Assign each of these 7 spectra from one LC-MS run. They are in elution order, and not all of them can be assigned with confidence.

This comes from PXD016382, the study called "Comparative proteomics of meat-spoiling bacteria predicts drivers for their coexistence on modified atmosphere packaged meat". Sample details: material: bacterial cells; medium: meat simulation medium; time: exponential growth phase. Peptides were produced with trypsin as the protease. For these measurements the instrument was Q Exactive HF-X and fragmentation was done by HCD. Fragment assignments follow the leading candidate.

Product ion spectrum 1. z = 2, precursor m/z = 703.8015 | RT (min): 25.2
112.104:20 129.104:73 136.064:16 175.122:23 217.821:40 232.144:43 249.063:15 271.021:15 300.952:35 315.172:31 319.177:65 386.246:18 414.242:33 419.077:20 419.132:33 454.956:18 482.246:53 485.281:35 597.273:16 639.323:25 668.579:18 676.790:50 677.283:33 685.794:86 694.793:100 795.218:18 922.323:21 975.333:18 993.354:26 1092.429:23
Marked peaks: precursor-H2O²⁺ at 694.793 | y_3 at 319.177 | y_4 at 482.246 | y_2 at 232.144 | b_5 at 485.281 | b_7-H2O at 677.283 | b_4 at 414.242 | b_3 at 315.172 | y_9 at 993.354 | y_1 at 175.122 | y_10 at 1092.429 | y_8 at 922.323 | y_9-H2O at 975.333 | a_4 at 386.246 | y_5 at 597.273
Possible sequences:
- KADVAGEDDYSGR + an aluminium ion in place of three protons (+23.958 Da) (site open)	high
Protein's organism: Brochothrix thermosphacta; Measured neutral mass: 1405.588 Da

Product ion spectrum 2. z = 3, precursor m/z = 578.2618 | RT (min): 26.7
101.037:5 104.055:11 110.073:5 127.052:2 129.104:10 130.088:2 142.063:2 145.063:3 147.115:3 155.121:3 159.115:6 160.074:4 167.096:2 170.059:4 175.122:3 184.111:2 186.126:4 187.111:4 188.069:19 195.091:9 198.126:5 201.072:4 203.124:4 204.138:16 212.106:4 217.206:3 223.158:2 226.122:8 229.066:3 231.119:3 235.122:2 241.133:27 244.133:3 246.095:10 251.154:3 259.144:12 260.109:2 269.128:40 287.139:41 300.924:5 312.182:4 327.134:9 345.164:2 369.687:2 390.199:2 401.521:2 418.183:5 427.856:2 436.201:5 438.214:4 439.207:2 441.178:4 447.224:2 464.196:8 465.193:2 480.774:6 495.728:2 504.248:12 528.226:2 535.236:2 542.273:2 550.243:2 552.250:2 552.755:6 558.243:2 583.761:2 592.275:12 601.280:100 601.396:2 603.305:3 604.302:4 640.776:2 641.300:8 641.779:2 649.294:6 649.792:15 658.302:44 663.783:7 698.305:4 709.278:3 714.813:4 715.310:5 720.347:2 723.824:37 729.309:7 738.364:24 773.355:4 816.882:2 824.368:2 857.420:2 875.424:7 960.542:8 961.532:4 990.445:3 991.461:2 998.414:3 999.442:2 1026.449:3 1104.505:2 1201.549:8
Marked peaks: y_12²⁺ at 601.280 | y_13²⁺ at 658.302 | b_3 at 287.139 | b_3-H2O at 269.128 | y_14²⁺ at 723.824 | y_8 at 738.364 | b_2 at 188.069 | y_2 at 204.138 | y_13-NH3²⁺ at 649.792 | a_3 at 259.144 | y_12-H2O²⁺ at 592.275 | y_6 at 504.248 | immonium M at 104.055 | y_1-H2O at 129.104 | int(MN) at 246.095 | int(HG) at 195.091 | int(PND) at 327.134 | y_7 at 641.300 | int(PNDH) at 464.196 | y_12 at 1201.549 | y_9 at 875.424 | b_13-NH3²⁺ at 663.783 | y_11²⁺ at 552.755 | y_13-H2O²⁺ at 649.294 | immonium H at 110.073 | y_14-NH3²⁺ at 715.310 | b_1 at 101.037 | b_4 at 418.183 | a_2 at 160.074 | b_2-H2O at 170.059 | y_9²⁺ at 438.214 | int(NP) at 212.106 | int(VM-CO) at 203.124 | y_14-H2O²⁺ at 714.813 | y_2-H2O at 186.126 | y_2-NH3 at 187.111 | y_15²⁺ at 773.355 | int(NPND) at 441.178 | y_1 at 147.115 | int(VM) at 231.119 | y_10 at 990.445 | int(VMN) at 345.164 | int(HP) at 235.122 | y_5 at 447.224 | y_1-NH3 at 130.088 | y_3²⁺ at 167.096 | y_8-H2O at 720.347 | int(NP-CO) at 184.111 | y_9-H2O at 857.420 | y_8²⁺ at 369.687 | y_11 at 1104.505 | y_10²⁺ at 495.728 | y_16²⁺ at 816.882 | int(PHGGGE) at 535.236 | y_4 at 390.199
Possible sequences:
- [Carbamyl]-GSVMNPNDHPHGGGEGK	high
Theoretical neutral mass: 1731.7383 Da; Precursor error: +14.5 ppm; Measured neutral mass: 1731.764 Da

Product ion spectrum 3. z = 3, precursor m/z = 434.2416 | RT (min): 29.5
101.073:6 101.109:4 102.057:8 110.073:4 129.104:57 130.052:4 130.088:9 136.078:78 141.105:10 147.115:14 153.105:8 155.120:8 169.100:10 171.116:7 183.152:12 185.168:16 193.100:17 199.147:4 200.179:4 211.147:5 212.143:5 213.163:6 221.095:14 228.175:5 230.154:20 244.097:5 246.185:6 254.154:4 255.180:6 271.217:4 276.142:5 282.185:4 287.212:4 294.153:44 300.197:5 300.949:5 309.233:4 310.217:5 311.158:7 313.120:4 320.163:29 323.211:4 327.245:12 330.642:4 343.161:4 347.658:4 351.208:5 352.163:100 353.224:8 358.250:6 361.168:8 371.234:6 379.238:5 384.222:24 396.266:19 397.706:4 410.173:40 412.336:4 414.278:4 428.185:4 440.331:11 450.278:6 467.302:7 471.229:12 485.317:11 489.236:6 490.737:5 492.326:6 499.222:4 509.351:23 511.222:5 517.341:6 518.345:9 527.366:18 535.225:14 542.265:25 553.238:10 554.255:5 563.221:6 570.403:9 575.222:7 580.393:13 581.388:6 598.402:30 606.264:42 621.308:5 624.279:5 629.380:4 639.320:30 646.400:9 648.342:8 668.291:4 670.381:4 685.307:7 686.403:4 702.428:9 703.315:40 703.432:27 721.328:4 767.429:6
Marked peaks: none
Possible sequences: unknown
Measured neutral mass: 1299.703 Da

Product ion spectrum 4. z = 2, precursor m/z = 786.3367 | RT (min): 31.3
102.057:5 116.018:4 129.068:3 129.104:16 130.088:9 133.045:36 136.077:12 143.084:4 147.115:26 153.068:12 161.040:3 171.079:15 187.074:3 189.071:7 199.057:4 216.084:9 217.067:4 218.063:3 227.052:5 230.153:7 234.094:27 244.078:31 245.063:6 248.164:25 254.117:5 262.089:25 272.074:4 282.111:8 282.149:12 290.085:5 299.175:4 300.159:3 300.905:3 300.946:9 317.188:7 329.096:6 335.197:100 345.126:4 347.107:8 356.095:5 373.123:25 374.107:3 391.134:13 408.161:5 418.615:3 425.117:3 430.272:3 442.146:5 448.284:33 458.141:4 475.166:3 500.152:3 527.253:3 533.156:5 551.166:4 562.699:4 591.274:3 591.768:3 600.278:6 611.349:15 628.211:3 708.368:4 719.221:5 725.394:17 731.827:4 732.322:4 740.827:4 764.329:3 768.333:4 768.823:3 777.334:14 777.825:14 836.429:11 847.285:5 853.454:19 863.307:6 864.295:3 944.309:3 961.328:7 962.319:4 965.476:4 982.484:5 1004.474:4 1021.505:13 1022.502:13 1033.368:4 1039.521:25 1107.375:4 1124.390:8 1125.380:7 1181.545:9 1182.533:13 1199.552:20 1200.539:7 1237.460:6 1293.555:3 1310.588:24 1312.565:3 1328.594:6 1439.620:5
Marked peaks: y_3 at 335.197 | a_1 at 133.045 | y_4 at 448.284 | b_2-H2O at 244.078 | a_2 at 234.094 | y_1 at 147.115 | b_2 at 262.089 | y_2 at 248.164 | y_9 at 1039.521 | b_3 at 373.123 | y_11 at 1310.588 | y_10 at 1199.552 | y_7 at 853.454 | y_6 at 725.394 | y_1-H2O at 129.104 | y_5 at 611.349 | precursor-H2O²⁺ at 777.334 | precursor-NH3²⁺ at 777.825 | y_9-NH3 at 1022.502 | y_9-H2O at 1021.505 | y_10-NH3 at 1182.533 | immonium Y at 136.077 | y_7-NH3 at 836.429 | y_1-NH3 at 130.088 | y_10-H2O at 1181.545 | b_9 at 1124.390 | int(C[Carbamidomethyl]GE) at 347.107 | y_3-H2O at 317.188 | y_2-H2O at 230.153 | b_8 at 961.328 | y_10²⁺ at 600.278 | int(E[Dehydrated]C[Carbamidomethyl]G) at 329.096 | b_6 at 719.221 | b_4 at 533.156 | immonium E at 102.057 | b_7 at 847.285 | int(E[Dehydrated]C[Carbamidomethyl]GE) at 458.141 | int(E[Dehydrated]C[Carbamidomethyl]) at 272.074 | y_8-NH3 at 965.476 | b_9-NH3 at 1107.375 | y_6-NH3 at 708.368 | a_3 at 345.126 | y_10-NH3²⁺ at 591.768 | int(GE) at 187.074 | y_10-H2O²⁺ at 591.274 | y_11-NH3 at 1293.555 | b_8-NH3 at 944.309 | y_4-H2O at 430.272 | int(C[Carbamidomethyl]G) at 218.063 | int(C[Carbamidomethyl]GEQ) at 475.166
Possible sequences:
- C[Carbamidomethyl]TE[Dehydrated]C[Carbamidomethyl]GEQNYISTK	low
- C[Carbamidomethyl]TEC[Carbamidomethyl]GE[Dehydrated]QNYISTK	very low
These differ only in where the modification sits.
Measured neutral mass: 1570.659 Da

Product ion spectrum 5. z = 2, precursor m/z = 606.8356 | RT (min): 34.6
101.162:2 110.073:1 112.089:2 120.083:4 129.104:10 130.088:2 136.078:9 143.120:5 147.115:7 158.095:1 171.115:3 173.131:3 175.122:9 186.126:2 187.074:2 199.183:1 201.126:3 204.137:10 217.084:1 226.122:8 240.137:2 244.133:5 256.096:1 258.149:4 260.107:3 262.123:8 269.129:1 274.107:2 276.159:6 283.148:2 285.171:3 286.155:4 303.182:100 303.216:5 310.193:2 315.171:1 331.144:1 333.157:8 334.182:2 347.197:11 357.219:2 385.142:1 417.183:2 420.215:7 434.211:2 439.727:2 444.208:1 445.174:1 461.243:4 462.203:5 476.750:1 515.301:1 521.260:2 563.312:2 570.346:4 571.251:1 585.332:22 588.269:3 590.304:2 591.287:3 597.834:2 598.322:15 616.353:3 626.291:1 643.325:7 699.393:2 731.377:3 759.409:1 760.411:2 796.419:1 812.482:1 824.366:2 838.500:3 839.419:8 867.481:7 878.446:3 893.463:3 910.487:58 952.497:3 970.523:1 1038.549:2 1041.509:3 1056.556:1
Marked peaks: y_2 at 303.182 | b_8 at 910.487 | precursor-NH3²⁺ at 598.322 | y_1 at 175.122 | b_2-H2O at 226.122 | y_7-NH3 at 839.419 | y_5 at 643.325 | y_7-NH3²⁺ at 420.215 | int(IG-CO) at 143.120 | b_2 at 244.133 | b_5 at 570.346 | y_2-NH3 at 286.155 | b_8-NH3 at 893.463 | y_2-H2O at 285.171 | int(IG) at 171.115 | precursor-H2O²⁺ at 597.834 | b_3 at 357.219 | b_9 at 1038.549 | immonium R-NH3 at 112.089 | y_1-NH3 at 158.095
Possible sequences:
- [Carbamyl]-SLIGRPQDQR	moderate
Measured neutral mass: 1211.657 Da

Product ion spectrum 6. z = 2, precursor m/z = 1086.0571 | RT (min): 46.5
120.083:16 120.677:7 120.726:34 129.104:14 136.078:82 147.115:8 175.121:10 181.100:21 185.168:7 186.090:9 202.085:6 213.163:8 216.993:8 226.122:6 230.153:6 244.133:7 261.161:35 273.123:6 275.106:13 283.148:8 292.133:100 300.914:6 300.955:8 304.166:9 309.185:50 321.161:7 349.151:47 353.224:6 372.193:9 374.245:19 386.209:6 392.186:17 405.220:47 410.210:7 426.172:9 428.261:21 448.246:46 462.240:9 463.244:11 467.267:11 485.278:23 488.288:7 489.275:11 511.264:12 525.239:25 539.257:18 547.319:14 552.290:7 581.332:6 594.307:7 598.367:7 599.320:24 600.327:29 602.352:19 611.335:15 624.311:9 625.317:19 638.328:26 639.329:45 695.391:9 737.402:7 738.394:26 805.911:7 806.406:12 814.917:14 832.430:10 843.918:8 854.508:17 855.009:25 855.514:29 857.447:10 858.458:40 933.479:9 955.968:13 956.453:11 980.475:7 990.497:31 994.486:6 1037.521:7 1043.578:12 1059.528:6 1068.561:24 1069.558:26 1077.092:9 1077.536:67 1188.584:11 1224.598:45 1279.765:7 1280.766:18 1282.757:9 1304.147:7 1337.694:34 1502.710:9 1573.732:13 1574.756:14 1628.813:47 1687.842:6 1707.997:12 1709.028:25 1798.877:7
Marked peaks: immonium Y at 136.078 | precursor-NH3²⁺ at 1077.536 | y_2 at 261.161 | b_5 at 485.278 | y_3 at 374.245 | y_5 at 602.352 | int(YDL) at 392.186 | y_1-H2O at 129.104 | b_17²⁺ at 955.968 | y_13 at 1573.732 | b_5-H2O at 467.267 | y_4 at 489.275 | y_9 at 1188.584 | y_12 at 1502.710 | y_1 at 147.115 | y_14²⁺ at 843.918 | b_2 at 213.163 | a_2 at 185.168 | y_2-NH3 at 244.133 | b_6 at 598.367 | int(LNSA) at 386.209 | int(NSA) at 273.123 | y_8 at 994.486 | b_6-NH3 at 581.332
Possible sequences:
- VLNSAIANAEH[Carbamidomethyl]NYDLDINK	moderate
Measured neutral mass: 2170.100 Da

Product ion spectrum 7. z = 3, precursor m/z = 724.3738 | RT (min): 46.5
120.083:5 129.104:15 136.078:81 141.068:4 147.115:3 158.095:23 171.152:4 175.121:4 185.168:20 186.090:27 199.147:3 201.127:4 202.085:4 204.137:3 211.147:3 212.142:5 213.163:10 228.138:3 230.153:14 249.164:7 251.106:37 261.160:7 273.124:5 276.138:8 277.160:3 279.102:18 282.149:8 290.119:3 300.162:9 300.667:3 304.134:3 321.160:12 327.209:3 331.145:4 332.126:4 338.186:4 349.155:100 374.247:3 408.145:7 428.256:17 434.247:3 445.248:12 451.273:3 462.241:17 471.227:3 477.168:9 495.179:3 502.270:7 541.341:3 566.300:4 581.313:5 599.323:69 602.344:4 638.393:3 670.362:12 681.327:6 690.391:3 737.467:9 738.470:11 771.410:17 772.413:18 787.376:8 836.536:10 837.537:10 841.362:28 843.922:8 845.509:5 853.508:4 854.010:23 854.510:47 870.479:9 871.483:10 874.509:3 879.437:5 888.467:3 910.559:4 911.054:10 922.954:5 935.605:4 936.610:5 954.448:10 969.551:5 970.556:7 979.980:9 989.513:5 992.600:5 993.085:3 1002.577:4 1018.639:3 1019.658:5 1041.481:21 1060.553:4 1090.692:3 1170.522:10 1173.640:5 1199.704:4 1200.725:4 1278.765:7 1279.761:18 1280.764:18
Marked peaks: immonium Y at 136.078 | a_2 at 185.168 | y_1-H2O at 129.104 | b_2 at 213.163 | y_17²⁺ at 979.980 | y_14²⁺ at 843.922 | y_13²⁺ at 787.376 | y_2 at 261.160 | y_15²⁺ at 879.437 | y_16²⁺ at 922.954 | y_3 at 374.247 | y_1 at 147.115 | b_3 at 327.209
Possible sequences:
- VLNSAIANAEH[Carbamidomethyl]NYDLDINK	low
- VLNSAIANAE[Carbamidomethyl]HNYDLDINK	very low
These differ only in where the modification sits.
Measured neutral mass: 2170.100 Da